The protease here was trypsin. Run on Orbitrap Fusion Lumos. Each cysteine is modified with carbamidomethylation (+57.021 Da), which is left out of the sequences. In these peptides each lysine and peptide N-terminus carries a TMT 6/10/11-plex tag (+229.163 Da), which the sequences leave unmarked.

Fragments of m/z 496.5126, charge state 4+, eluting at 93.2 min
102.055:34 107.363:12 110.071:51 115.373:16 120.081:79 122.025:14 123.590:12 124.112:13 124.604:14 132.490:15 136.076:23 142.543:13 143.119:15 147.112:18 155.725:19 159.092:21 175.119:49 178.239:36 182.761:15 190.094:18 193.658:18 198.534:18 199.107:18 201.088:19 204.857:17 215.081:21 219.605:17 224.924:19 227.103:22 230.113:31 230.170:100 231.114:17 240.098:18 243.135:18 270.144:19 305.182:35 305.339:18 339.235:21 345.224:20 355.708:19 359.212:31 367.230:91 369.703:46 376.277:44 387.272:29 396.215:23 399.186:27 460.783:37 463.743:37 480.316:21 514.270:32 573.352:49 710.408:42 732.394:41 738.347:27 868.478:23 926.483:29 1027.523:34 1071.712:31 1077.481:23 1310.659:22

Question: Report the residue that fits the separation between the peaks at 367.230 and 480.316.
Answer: Between the peaks lies a gap of 113.086, matching leucine or isoleucine (L/I), for which the residue mass is 113.084.

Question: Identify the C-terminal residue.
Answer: Arginine (R)

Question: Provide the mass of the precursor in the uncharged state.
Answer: Evaluating 4 × (m/z − 1.00728) gives 1982.021 Da.

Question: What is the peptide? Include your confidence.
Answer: HLEEAFTSEHWLVR (high)

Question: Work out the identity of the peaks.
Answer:
175.119	y(1)
387.272	y(3)
573.352	y(4)
710.408	y(5)
355.708	y(5)^2+
926.483	y(7)
463.743	y(7)^2+
1027.523	y(8)
514.270	y(8)^2+
367.230	b(1)
480.316	b(2)
305.182	b(3)^2+
369.703	b(4)^2+
396.215	b(5)-H2O^2+
339.235	a(1)
201.088	int(EA)
243.135	int(LE)
102.055	immonium E
110.071	immonium H
120.081	immonium F
159.092	immonium W
230.170	whole tag